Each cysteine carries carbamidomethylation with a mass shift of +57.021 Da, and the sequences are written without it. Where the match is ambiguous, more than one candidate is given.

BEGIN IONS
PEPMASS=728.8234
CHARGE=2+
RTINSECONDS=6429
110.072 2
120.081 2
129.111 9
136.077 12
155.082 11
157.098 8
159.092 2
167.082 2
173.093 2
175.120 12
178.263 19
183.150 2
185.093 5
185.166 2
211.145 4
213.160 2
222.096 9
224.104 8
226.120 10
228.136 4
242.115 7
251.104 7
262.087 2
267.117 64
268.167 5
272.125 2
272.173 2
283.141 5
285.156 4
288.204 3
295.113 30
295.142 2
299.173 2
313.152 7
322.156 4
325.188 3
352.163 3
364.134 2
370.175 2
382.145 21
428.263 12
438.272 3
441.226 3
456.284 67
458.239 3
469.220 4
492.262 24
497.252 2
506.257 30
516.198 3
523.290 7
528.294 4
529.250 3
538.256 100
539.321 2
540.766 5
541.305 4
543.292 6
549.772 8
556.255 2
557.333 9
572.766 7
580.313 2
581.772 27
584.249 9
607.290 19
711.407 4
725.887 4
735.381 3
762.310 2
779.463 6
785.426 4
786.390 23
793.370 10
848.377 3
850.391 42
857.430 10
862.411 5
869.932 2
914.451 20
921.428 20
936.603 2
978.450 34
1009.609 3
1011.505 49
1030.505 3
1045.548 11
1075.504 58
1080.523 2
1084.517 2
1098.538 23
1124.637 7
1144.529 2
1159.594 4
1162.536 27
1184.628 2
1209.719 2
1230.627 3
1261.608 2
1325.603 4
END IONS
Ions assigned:
- 136.077: immonium Y
- 155.082: PG internal
- 157.098: SP-CO internal
- 159.092: immonium W
- 167.082: SP-H2O internal
- 175.120: y1
- 185.093: SP internal
- 224.104: SPG-H2O internal
- 226.120: PGA internal
- 242.115: SPG internal
- 251.104: YS internal
- 267.117: a2
- 283.141: PGAG internal
- 295.113: b2
- 313.152: SPGA internal
- 322.156: y2
- 364.134: b3-H2O
- 382.145: b3
- 428.263: y4-CH4SO
- 469.220: PGAGW internal
- 492.262: y4
- 506.257: y10-CH4SO++
- 529.250: y10-H2O++
- 538.256: y10++
- 543.292: y5-CH4SO
- 549.772: y11-CH4SO++
- 572.766: y11-H2O++
- 581.772: y11++
- 584.249: PGAGWD internal
- 607.290: y5
- 786.390: y7-CH4SO
- 793.370: y6
- 850.391: y7
- 857.430: y8-CH4SO
- 914.451: y9-CH4SO
- 921.428: y8
- 978.450: y9
- 1011.505: y10-CH4SO
- 1075.504: y10
- 1098.538: y11-CH4SO
- 1144.529: y11-H2O
- 1162.536: y11
- 1261.608: y12-CH4SO
- 1325.603: y12
Candidate: MYSPGAGWDGIM(ox)R [0.99]
Modifications: oxidation on M12; Molecular formula: C63H93N17O19S2; Theoretical neutral mass: 1455.6275 Da; Error: +3.3 ppm; Intensity explained: 74%; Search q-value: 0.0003

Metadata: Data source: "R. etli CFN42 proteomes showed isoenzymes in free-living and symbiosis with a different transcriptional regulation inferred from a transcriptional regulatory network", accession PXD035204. The sample is from Rhizobium etli CFN 42. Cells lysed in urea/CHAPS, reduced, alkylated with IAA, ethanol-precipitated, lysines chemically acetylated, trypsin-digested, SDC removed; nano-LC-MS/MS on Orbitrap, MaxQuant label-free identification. Experimental condition: strain: CFN42; material: bacteroids from root nodules; setting: symbiosis with Phaseolus vulgaris; time: 18 days post-inoculation. Digestion enzyme: trypsin. Fragmentation by HCD; spectra measured on LTQ.